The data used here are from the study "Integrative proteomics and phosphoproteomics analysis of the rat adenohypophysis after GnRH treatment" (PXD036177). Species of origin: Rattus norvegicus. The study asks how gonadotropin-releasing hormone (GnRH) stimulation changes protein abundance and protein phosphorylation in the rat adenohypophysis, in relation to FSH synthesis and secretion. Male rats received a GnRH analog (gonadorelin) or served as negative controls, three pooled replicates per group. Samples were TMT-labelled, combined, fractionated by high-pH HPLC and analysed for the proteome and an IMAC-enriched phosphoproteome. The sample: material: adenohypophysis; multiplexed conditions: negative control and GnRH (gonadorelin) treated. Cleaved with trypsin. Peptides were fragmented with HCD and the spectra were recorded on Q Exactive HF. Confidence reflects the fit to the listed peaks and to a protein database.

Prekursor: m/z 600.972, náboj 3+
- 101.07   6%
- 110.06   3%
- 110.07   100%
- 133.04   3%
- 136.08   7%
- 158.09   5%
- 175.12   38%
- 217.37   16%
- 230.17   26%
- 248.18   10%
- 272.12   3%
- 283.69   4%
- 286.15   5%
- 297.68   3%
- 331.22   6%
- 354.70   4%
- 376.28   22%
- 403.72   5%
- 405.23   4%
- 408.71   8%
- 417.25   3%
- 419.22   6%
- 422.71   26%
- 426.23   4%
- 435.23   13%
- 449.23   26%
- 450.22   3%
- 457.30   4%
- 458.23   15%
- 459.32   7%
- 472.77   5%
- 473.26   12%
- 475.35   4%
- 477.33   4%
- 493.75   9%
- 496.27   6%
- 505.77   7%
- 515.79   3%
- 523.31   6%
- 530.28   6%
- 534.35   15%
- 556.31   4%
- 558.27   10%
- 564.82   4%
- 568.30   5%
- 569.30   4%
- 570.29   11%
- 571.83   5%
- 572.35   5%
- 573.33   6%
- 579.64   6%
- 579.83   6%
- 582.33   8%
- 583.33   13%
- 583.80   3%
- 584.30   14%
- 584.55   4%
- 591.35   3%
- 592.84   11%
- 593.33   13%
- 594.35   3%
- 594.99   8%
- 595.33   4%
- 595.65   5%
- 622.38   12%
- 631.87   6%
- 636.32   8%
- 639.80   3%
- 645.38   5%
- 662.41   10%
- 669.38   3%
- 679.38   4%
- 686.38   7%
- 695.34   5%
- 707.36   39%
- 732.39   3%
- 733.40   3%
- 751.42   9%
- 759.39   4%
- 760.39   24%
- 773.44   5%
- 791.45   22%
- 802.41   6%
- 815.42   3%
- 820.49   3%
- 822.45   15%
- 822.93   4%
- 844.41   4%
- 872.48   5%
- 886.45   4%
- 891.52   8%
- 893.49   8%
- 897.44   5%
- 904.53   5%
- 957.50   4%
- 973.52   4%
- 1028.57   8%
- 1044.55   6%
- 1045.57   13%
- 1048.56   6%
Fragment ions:
- imm(H), 110.07
- imm(Y), 136.08
- intact tag, 230.17
- internal AAE, 272.12
- y1, 376.28
- b6^2, 422.71
- b7-H2O^2, 449.23
- b7^2, 458.23
- y2-CH4SO, 459.32
- b3, 473.26
- b8^2, 493.75
- y2, 523.31
- b9^2, 558.27
- precursor-CH4SO^3, 579.64
- y3-CH4SO, 622.38
- b4, 636.32
- b10^2, 639.80
- y3, 686.38
- b5, 707.36
- y4-CH4SO, 751.42
- y4, 815.42
- y5-CH4SO, 822.45
- b6, 844.41
- y5, 886.45
- y6-CH4SO, 893.49
- b7-H2O, 897.44
- y6, 957.50
Ranked matches:
1. [TMT6plex]-AGDYAHAAEYM[Oxidation]K[TMT6plex] [99%]
Mods: a TMT 6/10/11-plex tag on the N-terminus, oxidation on M11 and a TMT 6/10/11-plex tag on K12 | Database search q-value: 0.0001 | Species: Rattus norvegicus | Order not shown by the fragments: A1-D3
Likely co-fragmented peptide: [TMT6plex]-EALGC[Carbamidomethyl]HIEQGTK[TMT6plex] (3+, m/z 600.99): y2 477.33, y3 534.35, y4 662.41, b5 760.39, y5 791.45, y6 904.53